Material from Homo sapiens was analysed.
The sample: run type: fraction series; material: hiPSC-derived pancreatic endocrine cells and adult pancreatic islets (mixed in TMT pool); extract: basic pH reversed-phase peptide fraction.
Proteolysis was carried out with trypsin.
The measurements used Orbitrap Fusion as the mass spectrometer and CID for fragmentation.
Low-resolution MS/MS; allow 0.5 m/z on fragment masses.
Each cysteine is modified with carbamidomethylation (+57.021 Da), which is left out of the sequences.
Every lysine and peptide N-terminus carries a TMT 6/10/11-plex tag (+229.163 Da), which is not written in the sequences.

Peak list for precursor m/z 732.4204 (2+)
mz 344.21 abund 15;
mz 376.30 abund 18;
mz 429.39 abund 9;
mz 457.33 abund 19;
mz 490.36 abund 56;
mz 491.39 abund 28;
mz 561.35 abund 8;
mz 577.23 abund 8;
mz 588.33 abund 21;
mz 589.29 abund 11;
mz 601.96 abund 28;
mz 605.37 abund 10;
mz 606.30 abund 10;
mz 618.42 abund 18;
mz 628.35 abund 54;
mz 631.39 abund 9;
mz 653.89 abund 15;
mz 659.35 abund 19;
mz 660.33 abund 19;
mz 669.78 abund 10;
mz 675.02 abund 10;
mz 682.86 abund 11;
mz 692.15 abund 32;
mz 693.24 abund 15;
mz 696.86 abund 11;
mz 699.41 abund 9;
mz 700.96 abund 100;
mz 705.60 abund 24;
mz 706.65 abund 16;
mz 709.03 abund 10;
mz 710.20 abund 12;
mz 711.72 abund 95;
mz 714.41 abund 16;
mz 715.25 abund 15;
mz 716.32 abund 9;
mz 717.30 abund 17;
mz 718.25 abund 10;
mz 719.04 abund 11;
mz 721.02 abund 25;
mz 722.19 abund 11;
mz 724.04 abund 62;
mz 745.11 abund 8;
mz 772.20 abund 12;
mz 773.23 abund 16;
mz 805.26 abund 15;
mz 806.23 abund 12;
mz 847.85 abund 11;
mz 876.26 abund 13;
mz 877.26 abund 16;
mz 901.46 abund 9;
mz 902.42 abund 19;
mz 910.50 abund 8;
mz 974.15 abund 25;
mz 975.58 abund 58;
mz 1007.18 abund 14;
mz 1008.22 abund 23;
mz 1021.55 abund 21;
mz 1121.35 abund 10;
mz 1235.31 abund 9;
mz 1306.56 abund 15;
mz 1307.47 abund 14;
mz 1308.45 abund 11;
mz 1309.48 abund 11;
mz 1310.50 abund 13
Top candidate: NIMALSDGGK
Est. probability: 0.99
Molecular formula: C57[13C]8H112N14[15N]2O19S
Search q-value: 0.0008
Peak identities:
mz 344.21 abund 15 = b(1);
mz 376.30 abund 18 = y(1);
mz 429.39 abund 9 = a(2);
mz 457.33 abund 19 = b(2);
mz 490.36 abund 56 = y(3);
mz 491.39 abund 28 = unknown;
mz 561.35 abund 8 = unknown;
mz 577.23 abund 8 = unknown;
mz 588.33 abund 21 = b(3);
mz 589.29 abund 11 = unknown;
mz 601.96 abund 28 = unknown;
mz 605.37 abund 10 = y(4);
mz 606.30 abund 10 = unknown;
mz 618.42 abund 18 = unknown;
mz 628.35 abund 54 = unknown;
mz 631.39 abund 9 = a(4);
mz 653.89 abund 15 = unknown;
mz 659.35 abund 19 = b(4);
mz 660.33 abund 19 = unknown;
mz 669.78 abund 10 = unknown;
mz 675.02 abund 10 = unknown;
mz 682.86 abund 11 = unknown;
mz 692.15 abund 32 = unknown;
mz 693.24 abund 15 = unknown;
mz 696.86 abund 11 = unknown;
mz 699.41 abund 9 = unknown;
mz 700.96 abund 100 = unknown;
mz 705.60 abund 24 = unknown;
mz 706.65 abund 16 = unknown;
mz 709.03 abund 10 = unknown;
mz 710.20 abund 12 = unknown;
mz 711.72 abund 95 = unknown;
mz 714.41 abund 16 = unknown;
mz 715.25 abund 15 = unknown;
mz 716.32 abund 9 = unknown;
mz 717.30 abund 17 = unknown;
mz 718.25 abund 10 = unknown;
mz 719.04 abund 11 = unknown;
mz 721.02 abund 25 = unknown;
mz 722.19 abund 11 = unknown;
mz 724.04 abund 62 = unknown;
mz 745.11 abund 8 = unknown;
mz 772.20 abund 12 = unknown;
mz 773.23 abund 16 = unknown;
mz 805.26 abund 15 = unknown;
mz 806.23 abund 12 = unknown;
mz 847.85 abund 11 = unknown;
mz 876.26 abund 13 = unknown;
mz 877.26 abund 16 = unknown;
mz 901.46 abund 9 = unknown;
mz 902.42 abund 19 = unknown;
mz 910.50 abund 8 = unknown;
mz 974.15 abund 25 = unknown;
mz 975.58 abund 58 = unknown;
mz 1007.18 abund 14 = unknown;
mz 1008.22 abund 23 = unknown;
mz 1021.55 abund 21 = unknown;
mz 1121.35 abund 10 = unknown;
mz 1235.31 abund 9 = unknown;
mz 1306.56 abund 15 = unknown;
mz 1307.47 abund 14 = unknown;
mz 1308.45 abund 11 = unknown;
mz 1309.48 abund 11 = unknown;
mz 1310.50 abund 13 = unknown